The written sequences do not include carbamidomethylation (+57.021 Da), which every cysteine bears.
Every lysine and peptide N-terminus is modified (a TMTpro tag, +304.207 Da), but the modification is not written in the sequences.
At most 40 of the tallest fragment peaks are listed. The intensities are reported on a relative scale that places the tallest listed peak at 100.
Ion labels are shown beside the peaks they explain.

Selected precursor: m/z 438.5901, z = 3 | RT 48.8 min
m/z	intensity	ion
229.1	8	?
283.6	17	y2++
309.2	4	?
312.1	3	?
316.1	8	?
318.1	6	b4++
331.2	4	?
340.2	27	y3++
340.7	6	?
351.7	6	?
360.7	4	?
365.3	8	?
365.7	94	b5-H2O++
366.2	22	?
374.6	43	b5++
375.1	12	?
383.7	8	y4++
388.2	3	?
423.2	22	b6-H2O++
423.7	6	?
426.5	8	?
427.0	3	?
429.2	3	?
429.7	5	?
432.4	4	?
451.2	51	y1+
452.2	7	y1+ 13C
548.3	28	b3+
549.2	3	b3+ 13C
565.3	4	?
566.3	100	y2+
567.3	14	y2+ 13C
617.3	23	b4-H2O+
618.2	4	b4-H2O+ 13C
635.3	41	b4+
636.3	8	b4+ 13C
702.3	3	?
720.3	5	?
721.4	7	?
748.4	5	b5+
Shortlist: {"DGASLDK": "firm, 99%"}
Modified residues: only the fixed ones; Error: +0.1 ppm; Share of listed intensity explained: 79%; Bonds covered: 4 of 6; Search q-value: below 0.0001; Neutral mass: 1312.748 Da; Order not shown by the fragments: D1-A3

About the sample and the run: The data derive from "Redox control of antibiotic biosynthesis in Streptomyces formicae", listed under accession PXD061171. Organism(s): Streptomyces formicae. Experimental condition: material: whole-cell biomass; medium: SFM agar; time: 5 days growth. The peptides result from digestion with trypsin. Precursors were fragmented using CID; instrument: Orbitrap Eclipse. Fragment tolerance: 0.5 m/z.